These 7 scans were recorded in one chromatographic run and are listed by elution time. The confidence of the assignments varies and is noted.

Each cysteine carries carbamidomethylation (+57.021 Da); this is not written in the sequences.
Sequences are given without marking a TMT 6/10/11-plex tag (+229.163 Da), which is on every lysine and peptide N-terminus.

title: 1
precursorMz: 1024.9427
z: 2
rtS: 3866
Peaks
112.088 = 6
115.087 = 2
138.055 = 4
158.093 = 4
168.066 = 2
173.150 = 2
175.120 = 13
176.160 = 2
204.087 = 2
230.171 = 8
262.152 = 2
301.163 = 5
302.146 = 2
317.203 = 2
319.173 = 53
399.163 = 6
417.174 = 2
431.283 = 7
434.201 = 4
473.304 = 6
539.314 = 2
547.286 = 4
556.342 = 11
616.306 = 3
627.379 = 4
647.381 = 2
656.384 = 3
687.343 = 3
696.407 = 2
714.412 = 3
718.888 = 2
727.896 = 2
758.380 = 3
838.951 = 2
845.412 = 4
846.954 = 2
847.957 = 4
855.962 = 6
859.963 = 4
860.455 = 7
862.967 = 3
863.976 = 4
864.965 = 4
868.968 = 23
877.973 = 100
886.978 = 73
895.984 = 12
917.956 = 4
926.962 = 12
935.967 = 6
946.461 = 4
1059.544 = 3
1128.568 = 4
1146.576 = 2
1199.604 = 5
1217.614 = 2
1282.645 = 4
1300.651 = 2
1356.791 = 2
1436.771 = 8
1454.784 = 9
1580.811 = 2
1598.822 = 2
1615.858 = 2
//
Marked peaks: 175.120 (y1 +R); 262.152 (y2 +S); 319.173 (y3 +G); 434.201 (y4 +D); 547.286 (y5 +I); 317.203 (b1 +S); 473.304 (b2 +R); 158.093 (y1-17); 301.163 (y3-18); 302.146 (y3-17); 417.174 (y4-17); 616.306 (y6-98); 687.343 (y7-98); 758.380 (y8-98); 845.412 (y9-98); 946.461 (y10-98); 1059.544 (y11-98); 556.342 (b3-98); 627.379 (b4-98); 112.088 (imm(R-17)); 230.171 (cleaved tag)
Possible sequences:
1. SRT[Phospho]AS[Phospho]LTSAAS[Phospho]IDGSR	good, 90%

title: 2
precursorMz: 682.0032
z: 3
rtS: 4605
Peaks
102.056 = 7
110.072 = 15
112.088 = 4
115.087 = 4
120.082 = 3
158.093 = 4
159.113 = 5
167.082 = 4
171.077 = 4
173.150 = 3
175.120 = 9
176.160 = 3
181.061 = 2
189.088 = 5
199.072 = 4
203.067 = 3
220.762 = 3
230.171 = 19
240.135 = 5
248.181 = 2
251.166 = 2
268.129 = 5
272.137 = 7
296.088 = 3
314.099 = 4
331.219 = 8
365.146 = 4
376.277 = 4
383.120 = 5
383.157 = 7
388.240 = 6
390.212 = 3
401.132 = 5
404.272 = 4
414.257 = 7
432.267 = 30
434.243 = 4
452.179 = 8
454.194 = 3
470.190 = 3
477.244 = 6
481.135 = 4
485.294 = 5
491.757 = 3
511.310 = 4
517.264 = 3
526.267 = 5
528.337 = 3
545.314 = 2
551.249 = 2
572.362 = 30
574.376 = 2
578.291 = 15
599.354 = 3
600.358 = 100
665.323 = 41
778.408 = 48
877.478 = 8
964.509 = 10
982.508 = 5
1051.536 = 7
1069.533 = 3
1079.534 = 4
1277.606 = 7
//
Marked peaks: 175.120 (y1 +R); 390.212 (y3 +TN); 477.244 (y4 +S); 578.291 (y5 +T); 665.323 (y6 +S); 778.408 (y7 +L); 877.478 (y8 +V); 964.509 (y9 +S); 1079.534 (y10 +N[Deamidated]); 331.219 (b1 +T); 432.267 (b2 +T); 600.358 (b4 +PA); 158.093 (y1-17); 272.137 (y2-17); 414.257 (b2-18); 511.310 (b3-18); 982.508 (b8-98); 1069.533 (b9-98); 404.272 (a2); 572.362 (a4); 171.077 (int. ST-18); 189.088 (int. ST); 203.067 (int. N[Deamidated]S); 481.135 (int. PS[Phospho]TN[Deamidated]); 112.088 (imm(R-17)); 230.171 (cleaved tag)
Possible sequences:
1. TTPAPS[Phospho]TN[Deamidated]SVLSTSTNR	good, 90%

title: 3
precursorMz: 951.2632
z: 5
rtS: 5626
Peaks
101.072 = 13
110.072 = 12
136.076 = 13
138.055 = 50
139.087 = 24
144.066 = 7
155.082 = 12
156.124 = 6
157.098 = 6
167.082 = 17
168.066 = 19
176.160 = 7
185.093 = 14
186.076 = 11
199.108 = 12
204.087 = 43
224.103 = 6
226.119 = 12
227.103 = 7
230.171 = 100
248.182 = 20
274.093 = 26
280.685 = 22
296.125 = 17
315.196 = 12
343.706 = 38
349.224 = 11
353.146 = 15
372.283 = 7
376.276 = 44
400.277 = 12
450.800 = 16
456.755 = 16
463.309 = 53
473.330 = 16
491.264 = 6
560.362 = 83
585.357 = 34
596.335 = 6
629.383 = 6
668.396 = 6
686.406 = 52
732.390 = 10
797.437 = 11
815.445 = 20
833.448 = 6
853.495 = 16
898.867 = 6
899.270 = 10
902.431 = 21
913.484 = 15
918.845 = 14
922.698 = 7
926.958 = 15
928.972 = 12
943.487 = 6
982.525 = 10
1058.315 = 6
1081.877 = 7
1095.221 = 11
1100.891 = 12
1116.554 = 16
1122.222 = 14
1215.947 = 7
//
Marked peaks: 376.276 (y1 +K); 463.309 (y2 +S); 560.362 (y3 +P); 280.685 (y3^2); 400.277 (b2 +GL); 585.357 (b4 +GQ); 732.390 (b5 +M[Oxidation]); 833.448 (b6 +T); 629.383 (y4-98); 315.196 (y4-98^2); 686.406 (y5-98); 343.706 (y5-98^2); 456.755 (y7-98^2); 668.396 (b5-64); 372.283 (a2); 101.072 (imm(Q)); 136.076 (imm(Y)); 230.171 (cleaved tag)
Possible sequences:
1. GLGQM[Oxidation]TTNADTDGDSYKDKTESVTSGPLS[Phospho]PEGS[Phospho]PSK as its M+2 isotope	speculative, 30%
2. GLGQM[Oxidation]TT[Phospho]NADTDGDSYKDKTESVTSGPLSPEGS[Phospho]PSK as its M+2 isotope	speculative, 25%
3. GLGQM[Oxidation]TTNADT[Phospho]DGDSYKDKTESVTSGPLSPEGS[Phospho]PSK as its M+2 isotope	speculative, 5%
4. anything else	tentative, 40%
Localization is not certain.

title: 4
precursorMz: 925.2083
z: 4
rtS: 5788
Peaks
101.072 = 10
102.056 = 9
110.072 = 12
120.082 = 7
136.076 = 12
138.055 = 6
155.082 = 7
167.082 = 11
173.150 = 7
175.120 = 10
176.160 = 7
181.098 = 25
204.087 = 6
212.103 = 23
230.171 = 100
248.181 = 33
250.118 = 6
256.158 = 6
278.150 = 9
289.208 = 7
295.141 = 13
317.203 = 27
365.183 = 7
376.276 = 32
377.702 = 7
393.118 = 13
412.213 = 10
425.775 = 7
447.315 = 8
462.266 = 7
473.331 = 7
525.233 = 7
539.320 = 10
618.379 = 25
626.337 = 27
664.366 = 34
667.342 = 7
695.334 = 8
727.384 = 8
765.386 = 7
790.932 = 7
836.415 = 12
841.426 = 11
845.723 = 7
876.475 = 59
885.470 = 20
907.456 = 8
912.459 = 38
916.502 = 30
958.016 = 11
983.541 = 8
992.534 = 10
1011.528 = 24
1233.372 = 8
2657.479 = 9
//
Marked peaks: 376.276 (y1 +K); 447.315 (y2 +A); 664.366 (y4 +GC); 836.415 (y6 +GD); 907.456 (y7 +A); 916.502 (y13^2); 765.386 (y17^3); 317.203 (b1 +S); 626.337 (b4 +PPD); 841.426 (b6 +QS); 912.459 (b7 +A); 1011.528 (b8 +V); 958.016 (y14-98^2); 289.208 (a1); 983.541 (a8); 393.118 (int. PNT[Phospho]); 525.233 (int. PPDQS); 101.072 (imm(Q)); 102.056 (imm(E)); 230.171 (cleaved tag)
Possible sequences:
1. SPPDQSAVPNT[Phospho]PPST[Phospho]PVKLEEAGDGCAK as its M+1 isotope	tentative, 60%
2. SPPDQSAVPNTPPS[Phospho]T[Phospho]PVKLEEAGDGCAK as its M+1 isotope	speculative, 20%
3. SPPDQSAVPNT[Phospho]PPS[Phospho]TPVKLEEAGDGCAK as its M+1 isotope	speculative, 5%
Localization is not certain.

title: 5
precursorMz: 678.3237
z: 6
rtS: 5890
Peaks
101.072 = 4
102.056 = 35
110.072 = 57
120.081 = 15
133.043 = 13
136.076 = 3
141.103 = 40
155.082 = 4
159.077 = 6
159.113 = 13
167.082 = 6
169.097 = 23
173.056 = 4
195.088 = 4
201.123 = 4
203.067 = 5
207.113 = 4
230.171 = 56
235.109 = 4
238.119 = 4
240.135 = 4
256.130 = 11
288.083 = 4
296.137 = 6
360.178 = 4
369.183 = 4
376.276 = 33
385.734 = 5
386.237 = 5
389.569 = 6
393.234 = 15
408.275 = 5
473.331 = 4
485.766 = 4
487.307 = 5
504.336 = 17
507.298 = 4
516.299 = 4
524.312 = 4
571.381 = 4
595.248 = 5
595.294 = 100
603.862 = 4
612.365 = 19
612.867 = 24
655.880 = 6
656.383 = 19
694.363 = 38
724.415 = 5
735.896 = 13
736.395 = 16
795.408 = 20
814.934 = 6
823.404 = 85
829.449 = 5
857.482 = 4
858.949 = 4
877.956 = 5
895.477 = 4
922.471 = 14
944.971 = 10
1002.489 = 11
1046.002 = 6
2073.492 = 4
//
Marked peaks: 376.276 (y1 +K); 504.336 (y2 +Q); 393.234 (b1 +Y); 595.294 (b3 +SD); 694.363 (b4 +V); 823.404 (b5 +E); 922.471 (b6 +V); 487.307 (y2-17); 857.482 (y5-98); 507.298 (y6-98^2); 612.365 (y8-98^2); 655.880 (y9-98^2); 735.896 (y10-98^2); 814.934 (y12-98^2); 795.408 (a5); 141.103 (int. PA-28); 159.077 (int. AS); 169.097 (int. PA); 173.056 (int. DG); 195.088 (int. GH); 201.123 (int. VT); 203.067 (int. SD); 207.113 (int. SF-28); 235.109 (int. SF); 238.119 (int. PAS-18); 256.130 (int. PAS); 288.083 (int. DGD); 296.137 (int. TGH); 101.072 (imm(Q)); 102.056 (imm(E)); 110.072 (imm(H)); 120.081 (imm(F)); 133.043 (imm(C(cam))); 136.076 (imm(Y)); 230.171 (cleaved tag); 612.867 (y8-98^2 iso1); 656.383 (y9-98^2 iso1); 736.395 (y10-98^2 iso1)
Possible sequences:
1. YSDVEVPASVTGHSFASDGDSGTCSPLRHS[Phospho]FQK as its M+1 isotope	good, 85%
2. anything else	speculative, 15%

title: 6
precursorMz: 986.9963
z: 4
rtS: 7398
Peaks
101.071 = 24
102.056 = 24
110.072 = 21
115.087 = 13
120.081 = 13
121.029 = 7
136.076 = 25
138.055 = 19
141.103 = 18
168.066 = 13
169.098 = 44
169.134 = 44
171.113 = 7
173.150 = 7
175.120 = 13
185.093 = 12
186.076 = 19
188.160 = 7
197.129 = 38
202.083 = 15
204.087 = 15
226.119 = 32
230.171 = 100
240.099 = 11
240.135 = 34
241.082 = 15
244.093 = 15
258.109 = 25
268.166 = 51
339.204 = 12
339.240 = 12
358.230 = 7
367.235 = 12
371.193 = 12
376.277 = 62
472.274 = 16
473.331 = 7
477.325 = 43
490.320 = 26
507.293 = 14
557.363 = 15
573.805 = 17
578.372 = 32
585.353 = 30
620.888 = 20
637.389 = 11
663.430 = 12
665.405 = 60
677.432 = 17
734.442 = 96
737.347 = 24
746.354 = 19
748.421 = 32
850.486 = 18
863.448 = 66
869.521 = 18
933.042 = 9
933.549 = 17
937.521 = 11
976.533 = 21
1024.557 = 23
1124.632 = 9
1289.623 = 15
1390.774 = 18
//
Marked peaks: 376.277 (y1 +K); 477.325 (y2 +T); 578.372 (y3 +T); 665.405 (y4 +S); 850.486 (y6 +NA); 937.521 (y7 +S); 1024.557 (y8 +S); 1390.774 (y12); 358.230 (b2 +AG); 472.274 (b3 +N); 585.353 (b4 +L); 748.421 (b5 +Y); 863.448 (b6 +D); 976.533 (b7 +I); 1289.623 (b10-98); 557.363 (a4); 240.135 (int. PAA); 268.166 (int. APV); 339.204 (int. AAPV); 367.235 (int. PVAV); 371.193 (int. LQE); 507.293 (int. PAAPVA); 101.071 (imm(Q)); 102.056 (imm(E)); 136.076 (imm(Y)); 230.171 (cleaved tag)
Possible sequences:
1. AGNLYDIS[Phospho]EDNSLQELDQPAAPVAVSSNASTTK as its M+1 isotope	fair, 65%
2. AGNLYDIS[Phospho]EDN[Deamidated]SLQELDQPAAPVAVSSNASTTK	speculative, 15%
3. AGNLYDISEDNS[Phospho]LQELDQPAAPVAVSSNASTTK as its M+1 isotope	speculative, 5%
4. anything else	speculative, 15%

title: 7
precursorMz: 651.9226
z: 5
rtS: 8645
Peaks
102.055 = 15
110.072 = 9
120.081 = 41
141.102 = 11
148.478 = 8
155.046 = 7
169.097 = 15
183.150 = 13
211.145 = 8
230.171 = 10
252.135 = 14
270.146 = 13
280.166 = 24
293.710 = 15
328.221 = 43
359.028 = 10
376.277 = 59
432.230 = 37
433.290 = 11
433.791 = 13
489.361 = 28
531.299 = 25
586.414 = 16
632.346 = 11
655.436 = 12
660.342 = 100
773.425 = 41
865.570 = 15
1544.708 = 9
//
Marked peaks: 376.277 (y1 +K); 489.361 (y2 +L); 586.414 (y3 +P); 293.710 (y3^2); 432.230 (b2 +SD); 531.299 (b3 +V); 660.342 (b4 +E); 773.425 (b5 +I); 655.436 (y4-98); 328.221 (y4-98^2); 865.570 (y6-98); 433.290 (y6-98^2); 632.346 (a4); 141.102 (int. PA-28); 169.097 (int. PA); 183.150 (int. IP-28); 211.145 (int. IP); 102.055 (imm(E)); 120.081 (imm(F)); 230.171 (cleaved tag); 433.791 (y6-98^2 iso1)
Possible sequences:
1. SDVEIPAT[Phospho]VTAFSFEDDSAPLS[Phospho]PLK as its M+1 isotope	tentative, 40%
2. SDVEIPATVTAFSFEDDS[Phospho]APLS[Phospho]PLK as its M+1 isotope	speculative, 15%
3. SDVEIPATVTAFS[Phospho]FEDDSAPLS[Phospho]PLK as its M+1 isotope	speculative, 15%
4. SDVEIPATVT[Phospho]AFSFEDDSAPLS[Phospho]PLK as its M+1 isotope	speculative, 15%
Localization is not certain.

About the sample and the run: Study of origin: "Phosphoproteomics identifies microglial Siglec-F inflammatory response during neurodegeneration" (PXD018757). Taxonomy: Mus musculus. Experimental condition: method: TMT labelled, phosphopeptide enrichment, LC-MS/MS. The peptides result from digestion with trypsin. Fragmentation was carried out by HCD.